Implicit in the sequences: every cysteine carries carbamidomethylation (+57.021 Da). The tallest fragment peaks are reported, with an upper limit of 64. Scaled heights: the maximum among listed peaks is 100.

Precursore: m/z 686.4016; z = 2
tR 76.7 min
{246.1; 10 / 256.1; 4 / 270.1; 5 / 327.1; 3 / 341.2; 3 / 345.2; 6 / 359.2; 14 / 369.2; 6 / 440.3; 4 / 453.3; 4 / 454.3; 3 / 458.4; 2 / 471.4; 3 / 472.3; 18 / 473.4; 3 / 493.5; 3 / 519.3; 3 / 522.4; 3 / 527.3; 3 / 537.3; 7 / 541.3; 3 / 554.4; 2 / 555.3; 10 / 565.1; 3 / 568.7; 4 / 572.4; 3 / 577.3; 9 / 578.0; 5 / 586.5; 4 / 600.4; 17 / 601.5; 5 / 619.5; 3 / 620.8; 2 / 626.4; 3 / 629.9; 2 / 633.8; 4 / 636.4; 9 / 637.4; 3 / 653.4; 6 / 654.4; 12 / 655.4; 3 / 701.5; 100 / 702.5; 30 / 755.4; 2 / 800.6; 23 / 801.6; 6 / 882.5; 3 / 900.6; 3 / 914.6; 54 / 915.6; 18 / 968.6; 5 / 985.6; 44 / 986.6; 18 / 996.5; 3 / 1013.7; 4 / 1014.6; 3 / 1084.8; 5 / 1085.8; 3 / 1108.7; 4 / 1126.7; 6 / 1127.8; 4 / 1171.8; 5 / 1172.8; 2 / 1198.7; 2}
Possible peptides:
  ISSVANVTQILAR (0.99)
Elemental formula: C59H106N18O19 | Calculated monoisotopic mass: 1370.7882 Da | Matched intensity: 85% | Bonds covered: 10 of 12 | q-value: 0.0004 | Protein match: Uncharacterized protein (mhp535, Q600C1) | Organism: Mesomycoplasma hyopneumoniae | Observed mass: 1370.789 Da
Interpreted peaks:
701.5	y_6
914.6	y_8
985.6	y_9
702.5	y_6 isotope
800.6	y_7
472.3	y_4
986.6	y_9 isotope
915.6	y_8 isotope
600.4	y_5
359.2	y_3
654.4	b_7-NH3
246.1	y_2
555.3	b_6-NH3
577.3	y_11-H2O 2+
801.6	y_7 isotope
1126.7	b_11
653.4	b_7-H2O
369.2	b_4-H2O
1084.8	y_10
601.5	y_5 isotope
1171.8	y_11
270.1	b_3-H2O
968.6	y_9-NH3
1127.8	b_11 isotope
1108.7	b_11-H2O
586.5	y_11 2+
440.3	b_5-H2O
1013.7	b_10
655.4	b_7-NH3 isotope
996.5	b_10-NH3
341.2	y_3-H2O
900.6	b_9
1085.8	y_10 isotope
473.4	y_4 isotope
572.4	b_6
1014.6	b_10 isotope
882.5	b_9-H2O
755.4	b_8-NH3
458.4	b_5
1172.8	y_11 isotope
554.4	b_6-H2O

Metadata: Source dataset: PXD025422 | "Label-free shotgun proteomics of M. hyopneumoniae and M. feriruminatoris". Species in the dataset: Mesomycoplasma hyopneumoniae 232 and Mycoplasma feriruminatoris. Sample details: strain: 232; material: cells; medium: Hayflick medium without glucose with 0.5% sodium pyruvate; time: 48 h growth. The sample was digested using trypsin. Recorded with CID fragmentation (instrument: LTQ Orbitrap Velos). Fragment m/z values are accurate only to about 0.5.